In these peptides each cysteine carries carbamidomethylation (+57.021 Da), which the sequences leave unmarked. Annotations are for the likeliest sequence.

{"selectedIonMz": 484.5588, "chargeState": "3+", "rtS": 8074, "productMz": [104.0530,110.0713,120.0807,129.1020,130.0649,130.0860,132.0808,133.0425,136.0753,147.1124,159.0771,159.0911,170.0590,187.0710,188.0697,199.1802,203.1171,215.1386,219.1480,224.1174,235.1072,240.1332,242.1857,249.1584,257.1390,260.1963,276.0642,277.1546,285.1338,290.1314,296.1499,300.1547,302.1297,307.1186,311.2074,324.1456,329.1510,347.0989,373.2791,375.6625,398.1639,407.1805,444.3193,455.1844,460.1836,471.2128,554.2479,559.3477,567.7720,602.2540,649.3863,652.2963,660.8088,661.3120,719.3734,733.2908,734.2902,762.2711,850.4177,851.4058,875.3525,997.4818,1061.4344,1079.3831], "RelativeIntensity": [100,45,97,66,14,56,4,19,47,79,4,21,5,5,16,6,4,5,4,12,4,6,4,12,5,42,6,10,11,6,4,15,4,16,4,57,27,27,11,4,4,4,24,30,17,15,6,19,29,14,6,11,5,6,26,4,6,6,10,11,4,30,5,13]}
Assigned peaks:
y1	147.1124
y2	260.1963
y3	373.2791
y4	444.3193
y5	559.3477
y6	719.3734
y7	850.4177
y8	997.4818
y9++	567.7720
y10++	660.8088
b3	455.1844
b4	602.2540
b5	733.2908
b8	1079.3831
y1-H2O	129.1020
y1-NH3	130.0860
y2-H2O	242.1857
y10-NH3++	652.2963
a2	290.1314
int DA-CO	159.0771
int DA	187.0710
int HF-CO	257.1390
int CD	276.0642
int HF	285.1338
int WH-CO	296.1499
int DAL	300.1547
int WH	324.1456
int CDA	347.0989
int CDAL	460.1836
int WHF	471.2128
imm M	104.0530
imm H	110.0713
imm F	120.0807
imm C(cam)	133.0425
imm W	159.0911
y10++ 13C	661.3120
Ranking:
1) MWHFMCDALIK (prob. 0.99)
Formula: C66H98N16O15S3
Calculated monoisotopic mass: 1450.6560 Da
Taxon: Homo sapiens
Neutral mass: 1450.655 Da
Order not shown by the fragments: none

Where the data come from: Sample species: Homo sapiens. The sample: strain: K562; treatment: none (nuclear proteome); extract: nuclear extract, FASP digest; method: label-free, SAX fractionation; fraction: SAX pH 5. Note that fragmentation was by HCD.